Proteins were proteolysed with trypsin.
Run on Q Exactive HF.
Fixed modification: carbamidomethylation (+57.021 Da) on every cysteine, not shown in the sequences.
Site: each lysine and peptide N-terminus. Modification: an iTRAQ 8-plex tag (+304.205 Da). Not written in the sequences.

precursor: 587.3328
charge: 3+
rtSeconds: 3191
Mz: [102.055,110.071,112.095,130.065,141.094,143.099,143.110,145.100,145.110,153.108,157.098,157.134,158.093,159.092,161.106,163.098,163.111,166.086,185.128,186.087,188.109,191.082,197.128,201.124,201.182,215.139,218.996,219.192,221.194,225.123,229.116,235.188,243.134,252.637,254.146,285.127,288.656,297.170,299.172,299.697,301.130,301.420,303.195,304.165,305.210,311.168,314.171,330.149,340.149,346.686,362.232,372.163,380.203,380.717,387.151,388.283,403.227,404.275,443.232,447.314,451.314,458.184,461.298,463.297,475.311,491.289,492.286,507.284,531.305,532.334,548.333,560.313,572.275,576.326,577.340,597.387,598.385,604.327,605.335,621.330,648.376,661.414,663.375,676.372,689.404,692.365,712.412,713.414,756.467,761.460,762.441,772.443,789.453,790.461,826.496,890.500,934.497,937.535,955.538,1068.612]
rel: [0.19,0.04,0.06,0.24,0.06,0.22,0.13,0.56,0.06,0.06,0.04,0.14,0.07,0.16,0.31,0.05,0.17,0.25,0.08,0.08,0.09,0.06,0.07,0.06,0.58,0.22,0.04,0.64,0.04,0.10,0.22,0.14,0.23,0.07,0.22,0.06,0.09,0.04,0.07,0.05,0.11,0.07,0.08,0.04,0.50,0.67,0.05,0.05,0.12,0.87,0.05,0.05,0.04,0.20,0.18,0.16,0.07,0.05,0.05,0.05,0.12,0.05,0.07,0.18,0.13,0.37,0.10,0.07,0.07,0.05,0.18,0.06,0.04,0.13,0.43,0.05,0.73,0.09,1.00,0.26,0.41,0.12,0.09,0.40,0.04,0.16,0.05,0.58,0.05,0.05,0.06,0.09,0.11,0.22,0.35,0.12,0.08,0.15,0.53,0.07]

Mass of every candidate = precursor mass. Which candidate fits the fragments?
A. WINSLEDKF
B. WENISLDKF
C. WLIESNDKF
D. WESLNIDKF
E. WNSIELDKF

Choice E, WNSIELDKF.

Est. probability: 99%
Assignments:
605.34  b(2)
598.39  y(2)
713.41  y(3)
955.54  y(5)
305.21  whole tag
577.34  a(2)
491.29  b(1)
826.50  y(4)
166.09  y(1)
790.46  int. ELDK
102.06  immonium E
463.30  a(1)
692.37  b(3)
159.09  immonium W
937.54  y(5)-H2O
661.41  int. LDK
934.50  b(5)
1068.61  y(6)
299.70  y(2)^2+